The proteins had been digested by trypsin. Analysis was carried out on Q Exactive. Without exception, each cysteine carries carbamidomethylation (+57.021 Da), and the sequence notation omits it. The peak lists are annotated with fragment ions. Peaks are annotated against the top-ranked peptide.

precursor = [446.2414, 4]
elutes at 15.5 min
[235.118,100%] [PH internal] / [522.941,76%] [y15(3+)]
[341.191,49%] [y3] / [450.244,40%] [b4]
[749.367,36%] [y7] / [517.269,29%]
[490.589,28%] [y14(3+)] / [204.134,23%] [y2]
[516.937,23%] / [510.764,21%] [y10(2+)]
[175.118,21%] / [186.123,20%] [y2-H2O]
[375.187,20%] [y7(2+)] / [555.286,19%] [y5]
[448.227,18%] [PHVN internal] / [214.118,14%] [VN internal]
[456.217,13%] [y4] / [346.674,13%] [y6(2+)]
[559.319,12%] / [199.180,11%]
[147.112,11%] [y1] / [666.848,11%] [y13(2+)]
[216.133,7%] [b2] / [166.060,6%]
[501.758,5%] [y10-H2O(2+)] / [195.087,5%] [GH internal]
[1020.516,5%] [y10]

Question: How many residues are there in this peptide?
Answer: 17 residues long.

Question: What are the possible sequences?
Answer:
#1 SKPHVNVGTIGHVDHGK 99%

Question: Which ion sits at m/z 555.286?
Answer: The peak at m/z 555.286 belongs to y5, i.e. the last 5 residues (VDHGK), charge 1+.

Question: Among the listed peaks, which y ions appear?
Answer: y1, y2, y3, y4, y5, y6, y7, y10, y13, y14 and y15.

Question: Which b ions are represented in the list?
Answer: b2 and b4.